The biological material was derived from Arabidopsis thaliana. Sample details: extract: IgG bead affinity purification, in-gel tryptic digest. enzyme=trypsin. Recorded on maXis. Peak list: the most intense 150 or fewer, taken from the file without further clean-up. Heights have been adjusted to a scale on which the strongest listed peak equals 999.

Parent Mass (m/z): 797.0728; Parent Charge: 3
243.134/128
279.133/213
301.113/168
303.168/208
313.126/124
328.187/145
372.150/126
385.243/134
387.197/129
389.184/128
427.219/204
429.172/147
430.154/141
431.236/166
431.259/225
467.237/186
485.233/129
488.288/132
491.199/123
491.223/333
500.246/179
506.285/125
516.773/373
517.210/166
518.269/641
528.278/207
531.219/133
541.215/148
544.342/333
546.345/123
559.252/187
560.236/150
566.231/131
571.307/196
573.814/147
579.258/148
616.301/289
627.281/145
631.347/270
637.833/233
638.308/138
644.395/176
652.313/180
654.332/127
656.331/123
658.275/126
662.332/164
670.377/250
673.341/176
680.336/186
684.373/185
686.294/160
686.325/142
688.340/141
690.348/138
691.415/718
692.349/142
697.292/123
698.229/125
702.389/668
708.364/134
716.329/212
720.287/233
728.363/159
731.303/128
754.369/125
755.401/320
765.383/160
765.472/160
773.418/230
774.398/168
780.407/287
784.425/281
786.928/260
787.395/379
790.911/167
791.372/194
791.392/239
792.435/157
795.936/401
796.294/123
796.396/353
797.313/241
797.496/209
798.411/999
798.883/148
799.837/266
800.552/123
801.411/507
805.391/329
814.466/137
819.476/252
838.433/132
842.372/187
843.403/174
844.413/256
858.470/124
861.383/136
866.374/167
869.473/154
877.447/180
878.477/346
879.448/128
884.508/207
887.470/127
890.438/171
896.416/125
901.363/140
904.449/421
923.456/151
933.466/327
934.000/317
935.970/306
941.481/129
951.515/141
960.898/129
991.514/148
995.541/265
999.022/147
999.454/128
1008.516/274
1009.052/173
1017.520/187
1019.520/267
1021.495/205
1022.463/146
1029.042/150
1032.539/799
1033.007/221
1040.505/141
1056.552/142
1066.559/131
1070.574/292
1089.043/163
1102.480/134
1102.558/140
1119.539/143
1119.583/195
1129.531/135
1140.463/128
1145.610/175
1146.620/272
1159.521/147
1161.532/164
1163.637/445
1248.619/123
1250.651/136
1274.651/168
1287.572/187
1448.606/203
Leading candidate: LGISAEVITELTDC(cam)NAALSQQR - fairly confident, 90%
Molecular formula: C99H169N29O37S
Calculated monoisotopic mass: 2388.1955 Da
Explained intensity: 10%
Backbone bonds with an ion: 8 of 21
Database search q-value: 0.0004
Peak assignments:
mz,ion
431.24,y(3)
518.27,y(4)
631.35,y(5)
702.39,y(6)
887.47,y(8)
571.31,b(6)
670.38,b(7)
884.51,b(9)
684.37,y(6)-H2O
995.54,b(10)-H2O
791.39,p-NH3 3+